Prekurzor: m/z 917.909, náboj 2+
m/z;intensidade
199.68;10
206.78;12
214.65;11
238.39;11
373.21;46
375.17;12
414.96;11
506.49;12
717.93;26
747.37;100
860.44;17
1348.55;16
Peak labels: y3 373.21 | y6 747.37 | y7 860.44
Potential peptides:
* SGSSYNDYTIPNYPEK | 0.60
Observed mass: 1833.803 Da

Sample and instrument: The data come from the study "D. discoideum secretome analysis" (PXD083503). organism=Dictyostelium discoideum. Experimental condition: material: culture supernatant (secretome); treatment: starvation; time: 6 h; medium: phosphate buffer-sorbitol with 100 µM CaCl2. Digestion: trypsin. The peptides were measured on Q Exactive.